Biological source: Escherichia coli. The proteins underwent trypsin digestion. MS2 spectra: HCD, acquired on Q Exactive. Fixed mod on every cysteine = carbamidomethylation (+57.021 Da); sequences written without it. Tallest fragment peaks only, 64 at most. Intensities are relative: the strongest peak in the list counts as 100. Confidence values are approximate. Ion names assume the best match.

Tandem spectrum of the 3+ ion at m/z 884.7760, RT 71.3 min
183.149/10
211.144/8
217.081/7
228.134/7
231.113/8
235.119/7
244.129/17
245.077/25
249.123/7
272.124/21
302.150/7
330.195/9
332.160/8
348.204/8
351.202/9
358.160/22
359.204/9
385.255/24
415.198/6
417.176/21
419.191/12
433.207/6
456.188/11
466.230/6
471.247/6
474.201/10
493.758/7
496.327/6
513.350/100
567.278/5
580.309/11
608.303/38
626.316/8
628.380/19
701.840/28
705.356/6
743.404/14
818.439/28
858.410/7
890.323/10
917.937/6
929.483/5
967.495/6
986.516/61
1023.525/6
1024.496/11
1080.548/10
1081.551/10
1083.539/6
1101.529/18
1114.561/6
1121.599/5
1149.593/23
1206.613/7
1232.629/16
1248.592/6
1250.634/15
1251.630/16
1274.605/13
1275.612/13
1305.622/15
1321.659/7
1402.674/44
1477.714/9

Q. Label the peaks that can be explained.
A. 513.350 is y4 | 628.380 is y5 +D | 743.404 is y6 +D | 929.483 is y7 +W | 493.758 is y8++ +G | 1101.529 is y9 +D | 1248.592 is y10 +F | 1305.622 is y11 +G | 1402.674 is y12 +P | 701.840 is y12++ | 917.937 is y16++ | 245.077 is b2 +DE | 358.160 is b3 +I | 471.247 is b4 +I | 608.303 is b5 +H | 705.356 is b6 +P | 818.439 is b7 +L | 1149.593 is b10 +PAY | 1250.634 is b11 +T | 496.327 is y4-NH3 | 1232.629 is b11-H2O | 217.081 is a2 | 580.309 is a5 | 1121.599 is a10 | 183.149 is internal PL-CO | 211.144 is internal PL | 235.119 is internal HP | 302.150 is internal PGF | 332.160 is internal PAY | 348.204 is internal IHP | 417.176 is internal PGFD | 419.191 is internal YTPG | 433.207 is internal PAYT | 474.201 is internal PGFDG | 1251.630 is b11 iso1

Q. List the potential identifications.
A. DEIIHPLPAYTPGFDGWDDPLRK 99%